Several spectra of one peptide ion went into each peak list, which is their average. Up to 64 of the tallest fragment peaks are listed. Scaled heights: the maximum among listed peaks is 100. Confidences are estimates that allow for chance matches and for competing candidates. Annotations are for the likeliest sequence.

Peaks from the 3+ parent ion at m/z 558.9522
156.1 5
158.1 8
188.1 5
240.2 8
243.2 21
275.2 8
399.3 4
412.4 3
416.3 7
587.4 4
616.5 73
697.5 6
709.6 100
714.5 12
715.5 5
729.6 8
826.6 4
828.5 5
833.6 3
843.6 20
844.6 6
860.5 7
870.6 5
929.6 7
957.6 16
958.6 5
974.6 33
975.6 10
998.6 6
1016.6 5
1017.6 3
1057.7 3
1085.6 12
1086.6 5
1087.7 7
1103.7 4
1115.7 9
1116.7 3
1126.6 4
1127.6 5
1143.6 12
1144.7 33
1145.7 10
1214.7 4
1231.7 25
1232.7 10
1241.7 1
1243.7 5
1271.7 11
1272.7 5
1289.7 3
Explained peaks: 240.2: b2-H2O, 275.2: y2, 416.3: a3, 616.5: y11^2, 697.5: y6-NH3, 709.6: y12^2, 714.5: y6, 715.5: y6 iso1, 826.6: y7-NH3, 843.6: y7, 844.6: y7 iso1, 957.6: y8-NH3, 958.6: y8-NH3 iso1, 974.6: y8, 975.6: y8 iso1, 1087.7: y9, 1127.6: y10-NH3, 1144.7: y10, 1145.7: y10 iso1, 1214.7: b10, 1231.7: y11, 1232.7: y11 iso1
Peptide candidates: {"AWWSGLMERPSVQK": "99%"}
Mods: none; Elemental formula: C76H115N21O20S; Explained intensity: 69%; Bonds covered: 9 of 13; From protein: Glutathione S-transferase 1 (GST1, P12653); Location: 192-205; Protein's organism: Zea mays; Order taken from the database: A1-W2, R9-P10, S11-V12, Q13-K14

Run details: Sample organism: Zea mays. Method used for fragmentation: HCD. Fragment m/z values are accurate only to about 0.5.